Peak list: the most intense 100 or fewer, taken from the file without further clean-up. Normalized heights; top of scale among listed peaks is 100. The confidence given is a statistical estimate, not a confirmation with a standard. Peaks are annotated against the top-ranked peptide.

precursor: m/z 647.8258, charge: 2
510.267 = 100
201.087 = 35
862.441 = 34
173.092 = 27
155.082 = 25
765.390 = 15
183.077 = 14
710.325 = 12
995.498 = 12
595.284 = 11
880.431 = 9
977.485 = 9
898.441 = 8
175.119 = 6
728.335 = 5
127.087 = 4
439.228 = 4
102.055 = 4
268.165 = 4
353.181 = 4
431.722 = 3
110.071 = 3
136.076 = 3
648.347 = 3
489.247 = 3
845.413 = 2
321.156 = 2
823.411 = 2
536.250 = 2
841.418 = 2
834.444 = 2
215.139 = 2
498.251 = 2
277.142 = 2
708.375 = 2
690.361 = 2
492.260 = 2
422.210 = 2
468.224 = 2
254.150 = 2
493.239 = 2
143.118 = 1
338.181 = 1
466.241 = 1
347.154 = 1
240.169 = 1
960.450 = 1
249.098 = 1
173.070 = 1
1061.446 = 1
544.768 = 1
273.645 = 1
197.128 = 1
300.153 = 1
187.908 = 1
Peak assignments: a1+ = 102.06; int PG-CO = 127.09; immonium Y = 136.08; int PG = 155.08; a2+ = 173.09; y1+ = 175.12; b2-H2O+ = 183.08; int VP = 197.13; b2+ = 201.09; int VPG = 254.15; int AVP = 268.17; b3+ = 300.15; y2-NH3+ = 321.16; y2+ = 338.18; y3+ = 439.23; y8-H2O++ = 489.25; y4-H2O+ = 492.26; y4-NH3+ = 493.24; y8++ = 498.25; y4+ = 510.27; y5-H2O+ = 710.33; y5+ = 728.34; y6-H2O+ = 823.41; y6+ = 841.42; y7-H2O+ = 880.43; y7+ = 898.44; y8-H2O+ = 977.49; y8+ = 995.50
Call: EAVPGLW[Dioxidation]ATYR, 90%
Mods: dioxidation on W7
Precursor error: +1.3 ppm
Bonds covered: 9 of 10
Protein: NUDIX domain-containing protein (JK351_12485, A0A8T5C3S2)
Species: Haloferax volcanii
Precursor neutral mass: 1293.637 Da
Order not fixed by the main ion series: E1-A2

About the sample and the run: Organism(s): Haloferax volcanii. Nickel-chelating Sepharose affinity eluates dialyzed, trypsin digested, C18 desalted; nanoLC on 50 cm C18 column, Orbitrap Velos Pro, data-dependent CID or HCD MS/MS; Proteome Discoverer SEQUEST search. The sample: material: cytoplasmic extract, nickel affinity eluate; extract: His6-tag co-affinity isolation, tryptic digest. The proteins had been digested by trypsin. Acquisition details: instrument LTQ Orbitrap Velos, fragmentation HCD.